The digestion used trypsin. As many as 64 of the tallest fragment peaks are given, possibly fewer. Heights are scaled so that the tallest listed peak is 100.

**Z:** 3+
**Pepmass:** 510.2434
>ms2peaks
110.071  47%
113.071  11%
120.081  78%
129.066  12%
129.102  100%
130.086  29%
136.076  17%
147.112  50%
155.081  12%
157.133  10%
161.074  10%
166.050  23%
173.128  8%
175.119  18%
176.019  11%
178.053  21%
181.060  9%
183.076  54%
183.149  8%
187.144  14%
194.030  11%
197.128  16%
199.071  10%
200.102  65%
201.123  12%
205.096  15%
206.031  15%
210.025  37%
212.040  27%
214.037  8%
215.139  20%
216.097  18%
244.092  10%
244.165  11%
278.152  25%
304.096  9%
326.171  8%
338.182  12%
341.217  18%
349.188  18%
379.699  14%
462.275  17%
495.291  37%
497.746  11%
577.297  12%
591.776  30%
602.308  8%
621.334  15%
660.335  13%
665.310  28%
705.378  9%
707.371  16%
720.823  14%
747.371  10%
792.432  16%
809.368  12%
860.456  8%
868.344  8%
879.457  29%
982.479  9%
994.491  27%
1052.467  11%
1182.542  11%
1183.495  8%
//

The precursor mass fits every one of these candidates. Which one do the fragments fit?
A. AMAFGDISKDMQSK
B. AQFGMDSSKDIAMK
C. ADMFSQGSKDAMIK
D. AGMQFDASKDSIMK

B

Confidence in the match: very strong
Peak labels:
mz,ion
120.081,F immonium
129.102,y1-H2O
130.086,y1-NH3
147.112,y1
183.076,b2-NH3
200.102,b2
205.096,int. FG
278.152,y2
304.096,int. GMD
349.188,y3
462.275,y4
497.746,y9++
577.297,y5
591.776,y11++
665.310,y12++
720.823,y13-NH3++
792.432,y7
879.457,y8
994.491,y9
1182.542,y11